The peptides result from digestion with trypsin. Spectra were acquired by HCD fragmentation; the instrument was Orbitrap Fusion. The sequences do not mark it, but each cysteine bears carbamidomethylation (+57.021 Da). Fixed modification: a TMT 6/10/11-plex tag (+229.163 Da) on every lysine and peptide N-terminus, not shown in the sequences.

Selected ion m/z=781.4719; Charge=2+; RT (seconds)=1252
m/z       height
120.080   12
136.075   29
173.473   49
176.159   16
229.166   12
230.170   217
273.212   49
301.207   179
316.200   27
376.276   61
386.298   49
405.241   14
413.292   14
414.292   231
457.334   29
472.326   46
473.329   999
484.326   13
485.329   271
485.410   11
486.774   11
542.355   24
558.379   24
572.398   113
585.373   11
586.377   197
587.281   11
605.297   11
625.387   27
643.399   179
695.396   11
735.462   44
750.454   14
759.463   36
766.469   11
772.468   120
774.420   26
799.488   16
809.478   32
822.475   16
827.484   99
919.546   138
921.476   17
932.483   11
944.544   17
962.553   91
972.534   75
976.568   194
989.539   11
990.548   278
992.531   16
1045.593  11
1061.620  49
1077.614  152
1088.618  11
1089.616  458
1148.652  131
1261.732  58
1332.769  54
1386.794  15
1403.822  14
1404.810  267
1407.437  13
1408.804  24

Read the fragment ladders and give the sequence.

Precursor neutral mass is 1560.929 Da (m/z 781.4719, charge state 2+).

Take water plus a proton (19.018) as the start and read the y series from the C-terminus:
y1 376.276: +357.258 = K(+229.16)
y2 473.329: +97.053 = P
y3 572.398: +99.069 = V
y4 735.462: +163.064 = Y
y6 919.546: +184.084 = a gap that fits P + S (order open)
y7 976.568: +57.022 = G
y8 1077.614: +101.046 = T
y9 1148.652: +71.038 = A
y10 1261.732: +113.080 = L/I
Delta mass, final y ion to intact peptide (MH+): 300.20 = A with the terminal +229.16

Reading from the N-terminal end, the b series starts at a proton (1.007):
b1 301.207: +300.200 = A with the terminal +229.16
b2 414.292: +113.085 = L/I
b3 485.329: +71.037 = A
b4 586.377: +101.048 = T
b5 643.399: +57.022 = G
b7 827.484: +184.085 = a gap that fits P + S (order open)
b8 990.548: +163.064 = Y
b9 1089.616: +99.068 = V
Step from the last b ion to MH+ less water: 454.31 = a gap that fits K(+229.16) + P (order open)

These singly charged ions give only part of the sequence: ALATG(184.085 Da)YVPK. Each L may be isoleucine.

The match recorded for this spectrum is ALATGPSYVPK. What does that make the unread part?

184.085 = PS (calculated 184.085)
Peptide mass: 1560.928 Da (calculated).

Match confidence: very strong, 99%
Marked peaks: Y immonium = 136.075 | tag ion = 230.170 | a1 = 273.212 | b1 = 301.207 | y1 = 376.276 | a2 = 386.298 | b2 = 414.292 | a3 = 457.334 | y2 = 473.329 | b3 = 485.329 | a4 = 558.379 | y3 = 572.398 | b4 = 586.377 | b5-H2O = 625.387 | b5 = 643.399 | y4 = 735.462 | prec-H2O++ = 772.468 | a7 = 799.488 | b7-H2O = 809.478 | b7 = 827.484 | y6 = 919.546 | a8 = 962.553 | b8-H2O = 972.534 | y7 = 976.568 | b8 = 990.548 | a9 = 1061.620 | y8 = 1077.614 | b9 = 1089.616 | y9 = 1148.652 | y10 = 1261.732